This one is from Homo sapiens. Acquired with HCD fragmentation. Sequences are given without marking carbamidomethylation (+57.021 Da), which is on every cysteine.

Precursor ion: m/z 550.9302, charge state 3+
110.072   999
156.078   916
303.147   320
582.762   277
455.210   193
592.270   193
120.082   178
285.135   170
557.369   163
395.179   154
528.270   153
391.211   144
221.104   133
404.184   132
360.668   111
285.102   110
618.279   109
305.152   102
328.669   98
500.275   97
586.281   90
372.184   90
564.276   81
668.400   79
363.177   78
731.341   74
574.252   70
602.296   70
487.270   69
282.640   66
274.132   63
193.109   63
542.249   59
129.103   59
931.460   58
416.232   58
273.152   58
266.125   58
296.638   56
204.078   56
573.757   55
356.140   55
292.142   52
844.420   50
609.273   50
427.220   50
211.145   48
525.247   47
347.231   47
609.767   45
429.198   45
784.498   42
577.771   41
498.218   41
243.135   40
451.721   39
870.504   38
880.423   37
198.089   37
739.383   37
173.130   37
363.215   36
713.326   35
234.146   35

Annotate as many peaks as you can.
110.072 immonium H; 120.082 immonium F; 156.078 y1; 221.104 b2-CH4SO; 243.135 internal-LE; 266.125 internal-HQ; 285.102 b2; 285.135 y2-H2O; 292.142 b3-CH4SO; 296.638 b5++; 303.147 y2; 356.140 b3; 360.668 b6++; 391.211 b4-CH4SO; 395.179 b7-H2O++; 404.184 b7++; 416.232 y3; 429.198 internal-LEDA; 451.721 b8-H2O++; 455.210 b4; 487.270 y4; 525.247 b9++; 528.270 b5-CH4SO; 564.276 a5; 573.757 b10-H2O++; 582.762 b10++; 592.270 b5; 602.296 y5; 609.273 b11-H2O++; 609.767 b11-NH3++; 618.279 b11++; 713.326 y6-H2O; 731.341 y6; 844.420 y7; 931.460 y8

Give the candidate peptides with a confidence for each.
HM[Oxidation]AVHQSLEDALFH
Confidence: high, 99%

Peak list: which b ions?
b2, b3, b4, b5, b6, b7, b9, b10 and b11.

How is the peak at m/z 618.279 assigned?
mz=618.279; ion=b11++; description=the first 11 residues (HMAVHQSLEDA), charge 2+

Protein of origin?
Zinc finger and BTB domain-containing protein 39 (ZBTB39, O15060), residues 526 to 539.